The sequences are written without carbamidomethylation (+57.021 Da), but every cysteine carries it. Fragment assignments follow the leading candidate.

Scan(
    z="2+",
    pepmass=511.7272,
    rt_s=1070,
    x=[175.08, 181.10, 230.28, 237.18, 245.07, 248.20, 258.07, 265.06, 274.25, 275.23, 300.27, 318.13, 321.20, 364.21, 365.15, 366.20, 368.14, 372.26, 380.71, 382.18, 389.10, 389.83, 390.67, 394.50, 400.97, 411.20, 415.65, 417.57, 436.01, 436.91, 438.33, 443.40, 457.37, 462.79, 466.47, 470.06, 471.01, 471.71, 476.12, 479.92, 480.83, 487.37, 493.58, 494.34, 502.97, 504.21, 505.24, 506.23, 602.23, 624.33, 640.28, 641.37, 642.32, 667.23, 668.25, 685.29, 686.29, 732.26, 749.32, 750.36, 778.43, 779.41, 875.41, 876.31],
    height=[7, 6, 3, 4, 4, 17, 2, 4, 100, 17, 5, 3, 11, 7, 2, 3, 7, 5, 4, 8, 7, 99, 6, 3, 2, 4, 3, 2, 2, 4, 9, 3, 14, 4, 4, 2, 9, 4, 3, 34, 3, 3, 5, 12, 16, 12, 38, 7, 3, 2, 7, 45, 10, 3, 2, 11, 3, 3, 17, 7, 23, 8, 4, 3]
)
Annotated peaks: {"y1 +R": 175.08, "y2 +V": 274.25, "y5 +HDD": 641.37, "y5(2+)": 321.20, "y6 +H": 778.43, "y6(2+)": 389.83, "y7 +P": 875.41, "y7(2+)": 438.33, "b2 +M(ox)P": 245.07, "b3 +H": 382.18, "b6 +HDD": 749.32, "y3-NH3": 372.26, "y5-NH3": 624.33, "b3-H2O": 364.21, "prec-H2O(2+)": 502.97, "b3-H2O isotope": 365.15, "y5 isotope": 642.32, "b6 isotope": 750.36, "y6 isotope": 779.41}
Candidate sequences:
1. M(ox)PHHDDVR [99%]
Chemical formula: C41H63N15O14S
Bond coverage: 5 of 7
Precursor neutral mass: 1021.440 Da

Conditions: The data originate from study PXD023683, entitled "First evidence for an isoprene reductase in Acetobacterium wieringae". An anaerobic enrichment culture dominated by Acetobacterium wieringae (with a minor Comamonas sp.) was grown on H2/bicarbonate with or without isoprene to find proteins involved in isoprene reduction to methylbutene. Label-free comparative metaproteomics of replicate cultures from both conditions was combined with metagenome-assembled genomes. Experimental condition: organism: enrichment culture (Acetobacterium wieringae and Comamonas sp.); material: cells; medium: H2/bicarbonate minimal medium; treatment: isoprene; time: 10 days. Proteins were digested with trypsin. Fragmentation was carried out by HCD, with Orbitrap Fusion Lumos as the instrument. Fragments were measured at unit resolution, so match them within 0.5 m/z.